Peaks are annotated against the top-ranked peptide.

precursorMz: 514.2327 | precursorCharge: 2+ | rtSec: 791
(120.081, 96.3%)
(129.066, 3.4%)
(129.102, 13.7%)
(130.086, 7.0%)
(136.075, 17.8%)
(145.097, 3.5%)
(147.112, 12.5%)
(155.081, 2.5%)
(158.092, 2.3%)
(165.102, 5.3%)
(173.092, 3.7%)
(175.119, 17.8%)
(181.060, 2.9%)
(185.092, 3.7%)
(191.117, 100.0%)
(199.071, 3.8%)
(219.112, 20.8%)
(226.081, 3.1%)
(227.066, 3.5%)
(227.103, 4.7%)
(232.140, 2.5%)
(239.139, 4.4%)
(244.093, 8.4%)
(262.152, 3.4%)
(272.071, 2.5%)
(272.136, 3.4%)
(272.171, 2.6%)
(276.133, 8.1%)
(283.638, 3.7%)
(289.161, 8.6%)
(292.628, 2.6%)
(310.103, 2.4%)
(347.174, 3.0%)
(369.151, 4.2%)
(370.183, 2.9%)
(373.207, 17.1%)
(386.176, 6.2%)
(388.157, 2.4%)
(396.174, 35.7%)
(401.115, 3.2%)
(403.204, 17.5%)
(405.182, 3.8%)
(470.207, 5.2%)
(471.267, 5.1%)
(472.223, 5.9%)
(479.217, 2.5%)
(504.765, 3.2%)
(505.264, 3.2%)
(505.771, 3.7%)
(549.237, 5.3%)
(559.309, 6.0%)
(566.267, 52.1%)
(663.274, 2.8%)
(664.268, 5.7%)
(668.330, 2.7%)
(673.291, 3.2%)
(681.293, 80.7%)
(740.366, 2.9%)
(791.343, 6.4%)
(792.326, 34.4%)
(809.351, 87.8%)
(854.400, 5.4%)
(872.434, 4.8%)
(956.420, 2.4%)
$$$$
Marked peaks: {"120.081": "imm(F)", "136.075": "imm(Y)", "158.092": "y1-NH3", "175.119": "y1", "191.117": "a2", "219.112": "b2", "244.093": "internal-QD", "272.136": "y2-NH3", "276.133": "internal-FQ", "283.638": "y4(2+)", "289.161": "y2", "347.174": "b3", "386.176": "y3-NH3", "396.174": "y6-H2O(2+)", "403.204": "y3", "405.182": "y6(2+)", "549.237": "y4-NH3", "566.267": "y4", "664.268": "y5-NH3", "681.293": "y5", "791.343": "y6-H2O", "792.326": "y6-NH3", "809.351": "y6", "956.420": "y7"}
Leading candidate: AFQDYNNR, probability 99%
Modifications: none | Calculated mass: 1026.4519 Da | Matched intensity: 78% | Bonds covered: 7 of 7 | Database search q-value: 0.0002 | Measured neutral mass: 1026.451 Da

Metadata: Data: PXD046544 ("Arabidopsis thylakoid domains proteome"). Biological source: Arabidopsis thaliana. Experimental condition: strain: Col-0; genotype: wild type; material: thylakoid stroma lamellae fraction. The protein sample was treated with trypsin for digestion. Peptides were fragmented with HCD and the spectra were recorded on Q Exactive.